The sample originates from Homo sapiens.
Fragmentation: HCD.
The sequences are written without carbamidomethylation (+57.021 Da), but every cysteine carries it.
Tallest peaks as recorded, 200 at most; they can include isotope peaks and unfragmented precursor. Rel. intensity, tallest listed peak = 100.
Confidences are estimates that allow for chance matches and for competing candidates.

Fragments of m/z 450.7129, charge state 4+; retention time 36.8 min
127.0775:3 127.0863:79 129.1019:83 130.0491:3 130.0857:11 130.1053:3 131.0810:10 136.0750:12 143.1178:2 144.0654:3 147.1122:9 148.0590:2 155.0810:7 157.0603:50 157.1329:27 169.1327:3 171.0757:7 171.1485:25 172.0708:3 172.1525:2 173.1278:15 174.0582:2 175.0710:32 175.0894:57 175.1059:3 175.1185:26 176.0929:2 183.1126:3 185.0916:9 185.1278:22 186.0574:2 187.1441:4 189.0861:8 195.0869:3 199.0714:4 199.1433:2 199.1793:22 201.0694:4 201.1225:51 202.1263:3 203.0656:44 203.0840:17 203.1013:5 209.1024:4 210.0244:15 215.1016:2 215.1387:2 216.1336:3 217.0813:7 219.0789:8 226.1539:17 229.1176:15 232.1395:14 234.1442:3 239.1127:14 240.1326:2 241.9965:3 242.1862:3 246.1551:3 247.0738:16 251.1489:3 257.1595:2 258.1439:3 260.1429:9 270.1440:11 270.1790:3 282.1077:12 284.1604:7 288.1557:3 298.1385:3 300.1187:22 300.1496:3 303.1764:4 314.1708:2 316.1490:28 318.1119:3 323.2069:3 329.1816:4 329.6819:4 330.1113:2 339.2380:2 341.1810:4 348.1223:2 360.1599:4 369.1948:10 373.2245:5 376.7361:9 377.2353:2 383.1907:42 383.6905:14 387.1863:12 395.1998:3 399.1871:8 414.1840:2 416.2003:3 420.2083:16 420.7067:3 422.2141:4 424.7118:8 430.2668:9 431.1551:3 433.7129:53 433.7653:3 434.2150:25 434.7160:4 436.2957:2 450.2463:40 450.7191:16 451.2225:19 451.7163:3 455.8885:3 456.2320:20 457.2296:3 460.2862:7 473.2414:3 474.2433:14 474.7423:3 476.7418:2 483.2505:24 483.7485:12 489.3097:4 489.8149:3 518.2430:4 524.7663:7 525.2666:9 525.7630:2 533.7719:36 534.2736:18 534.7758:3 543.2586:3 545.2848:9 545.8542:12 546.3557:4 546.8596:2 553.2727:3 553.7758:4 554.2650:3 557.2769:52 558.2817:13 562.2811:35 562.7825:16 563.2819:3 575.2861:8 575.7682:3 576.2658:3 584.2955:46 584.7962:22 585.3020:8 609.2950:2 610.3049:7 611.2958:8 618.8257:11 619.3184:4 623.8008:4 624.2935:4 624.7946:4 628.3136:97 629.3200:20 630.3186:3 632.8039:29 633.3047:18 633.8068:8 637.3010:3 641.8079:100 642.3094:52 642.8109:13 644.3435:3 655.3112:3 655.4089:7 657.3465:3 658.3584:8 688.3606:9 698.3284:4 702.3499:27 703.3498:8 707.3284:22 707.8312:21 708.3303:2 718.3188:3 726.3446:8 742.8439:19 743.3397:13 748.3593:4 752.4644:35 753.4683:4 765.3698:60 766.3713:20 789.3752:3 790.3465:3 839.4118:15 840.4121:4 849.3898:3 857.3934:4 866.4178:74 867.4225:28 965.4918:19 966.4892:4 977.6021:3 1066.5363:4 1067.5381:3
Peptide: SDIAMDTTVTHATSHGR [99%]
Mods: none
Calculated mass: 1798.8268 Da
Error: -2.4 ppm
Intensity explained: 62%
Order not shown by the fragments: S1-D2
Annotation:
175.1185 y1
232.1395 y2
369.1948 y3
456.2320 y4
557.2769 y5
628.3136 y6
765.3698 y7
383.1907 y7 2+
866.4178 y8
433.7129 y8 2+
965.4918 y9
483.2505 y9 2+
1066.5363 y10
533.7719 y10 2+
584.2955 y11 2+
641.8079 y12 2+
707.3284 y13 2+
742.8439 y14 2+
203.0656 b2
316.1490 b3
387.1863 b4
610.3049 y6-H2O
849.3898 y8-NH3
424.7118 y8-H2O 2+
474.2433 y9-H2O 2+
524.7663 y10-H2O 2+
575.2861 y11-H2O 2+
632.8039 y12-H2O 2+
698.3284 y13-H2O 2+
298.1385 b3-H2O
175.0710 a2
288.1557 a3
157.1329 int(IA-CO)
171.0757 int(TS-H2O)
173.1278 int(TV-CO)
175.0894 int(AM-CO)
175.1059 int(TT-CO)
183.1126 int(TV-H2O)
185.0916 int(TT-H2O)
185.1278 int(IA)
189.0861 int(TS)
195.0869 int(HG)
199.0714 int(DT-H2O)
201.1225 int(TV)
203.0840 int(AM)
203.1013 int(TT)
209.1024 int(HA)
217.0813 int(DT)
219.0789 int(MD-CO)
229.1176 int(DI)
239.1127 int(TH)
247.0738 int(MD)
318.1119 int(AMD)
330.1113 int(MDT-H2O)
348.1223 int(MDT)
176.0929 int(AM-CO) iso1
202.1263 int(TV) iso1
383.6905 y7 2+ iso1
434.2150 y8 2+ iso1
434.7160 y8 2+ iso2
474.7423 y9-H2O 2+ iso1
483.7485 y9 2+ iso1
525.2666 y10-H2O 2+ iso1
534.2736 y10 2+ iso1
534.7758 y10 2+ iso2
558.2817 y5 iso1
584.7962 y11 2+ iso1
585.3020 y11 2+ iso2
629.3200 y6 iso1
630.3186 y6 iso2
633.3047 y12-H2O 2+ iso1
633.8068 y12-H2O 2+ iso2
642.3094 y12 2+ iso1
642.8109 y12 2+ iso2
707.8312 y13 2+ iso1
708.3303 y13 2+ iso2
743.3397 y14 2+ iso1
766.3713 y7 iso1
867.4225 y8 iso1
966.4892 y9 iso1
1067.5381 y10 iso1